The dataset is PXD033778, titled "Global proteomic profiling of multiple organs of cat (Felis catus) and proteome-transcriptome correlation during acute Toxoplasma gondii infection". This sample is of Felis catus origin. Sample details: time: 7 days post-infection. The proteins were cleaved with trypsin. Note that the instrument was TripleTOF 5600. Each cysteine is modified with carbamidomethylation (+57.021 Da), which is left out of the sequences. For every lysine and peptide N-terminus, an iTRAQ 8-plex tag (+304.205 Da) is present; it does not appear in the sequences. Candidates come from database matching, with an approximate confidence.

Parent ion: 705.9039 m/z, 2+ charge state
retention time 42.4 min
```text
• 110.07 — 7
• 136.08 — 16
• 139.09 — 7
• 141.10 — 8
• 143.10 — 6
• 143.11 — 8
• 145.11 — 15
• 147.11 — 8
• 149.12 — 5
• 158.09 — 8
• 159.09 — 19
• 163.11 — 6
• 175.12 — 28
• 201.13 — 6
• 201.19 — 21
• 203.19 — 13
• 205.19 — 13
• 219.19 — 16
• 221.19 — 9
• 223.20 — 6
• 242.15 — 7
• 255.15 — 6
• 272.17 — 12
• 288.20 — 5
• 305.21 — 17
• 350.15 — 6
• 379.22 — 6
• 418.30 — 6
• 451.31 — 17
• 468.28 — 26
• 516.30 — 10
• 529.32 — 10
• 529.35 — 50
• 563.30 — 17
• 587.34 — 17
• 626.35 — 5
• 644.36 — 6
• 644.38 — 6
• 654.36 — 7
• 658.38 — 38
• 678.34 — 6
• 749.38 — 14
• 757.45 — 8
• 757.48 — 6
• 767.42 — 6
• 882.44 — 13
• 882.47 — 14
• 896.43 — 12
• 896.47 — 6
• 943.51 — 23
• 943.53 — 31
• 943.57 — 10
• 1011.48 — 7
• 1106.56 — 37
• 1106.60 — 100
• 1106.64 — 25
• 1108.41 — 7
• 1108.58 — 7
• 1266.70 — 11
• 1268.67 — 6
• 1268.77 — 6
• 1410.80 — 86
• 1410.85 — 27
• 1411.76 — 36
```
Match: YWIDIQLR
Assignment confidence: 0.99
Alternative assignments: none
Calculated monoisotopic mass: 1409.7974 Da | Bonds covered: 6 of 7 | Protein match: MPN domain-containing protein (PRPF8, A0ABI8AJX8) | Protein positions: 1695-1702 | Residues the ladder does not order: I5-Q6
Ions assigned:
```text
• 110.07 — 7 none
• 136.08 — 16 Y immonium
• 139.09 — 7 none
• 141.10 — 8 none
• 143.10 — 6 none
• 143.11 — 8 none
• 145.11 — 15 none
• 147.11 — 8 none
• 149.12 — 5 none
• 158.09 — 8 y(1)-NH3
• 159.09 — 19 W immonium
• 163.11 — 6 none
• 175.12 — 28 y(1)
• 201.13 — 6 none
• 201.19 — 21 none
• 203.19 — 13 none
• 205.19 — 13 none
• 219.19 — 16 none
• 221.19 — 9 none
• 223.20 — 6 none
• 242.15 — 7 none
• 255.15 — 6 none
• 272.17 — 12 none
• 288.20 — 5 y(2)
• 305.21 — 17 tag ion
• 350.15 — 6 none
• 379.22 — 6 none
• 418.30 — 6 none
• 451.31 — 17 none
• 468.28 — 26 b(1)
• 516.30 — 10 none
• 529.32 — 10 none
• 529.35 — 50 y(4)
• 563.30 — 17 none
• 587.34 — 17 none
• 626.35 — 5 none
• 644.36 — 6 none
• 644.38 — 6 y(5)
• 654.36 — 7 b(2)
• 658.38 — 38 none
• 678.34 — 6 none
• 749.38 — 14 none
• 757.45 — 8 y(6)
• 757.48 — 6 none
• 767.42 — 6 none
• 882.44 — 13 none
• 882.47 — 14 b(4)
• 896.43 — 12 none
• 896.47 — 6 none
• 943.51 — 23 none
• 943.53 — 31 y(7)
• 943.57 — 10 none
• 1011.48 — 7 none
• 1106.56 — 37 none
• 1106.60 — 100 b(6)-NH3
• 1106.64 — 25 none
• 1108.41 — 7 none
• 1108.58 — 7 none
• 1266.70 — 11 none
• 1268.67 — 6 none
• 1268.77 — 6 none
• 1410.80 — 86 none
• 1410.85 — 27 none
• 1411.76 — 36 none
```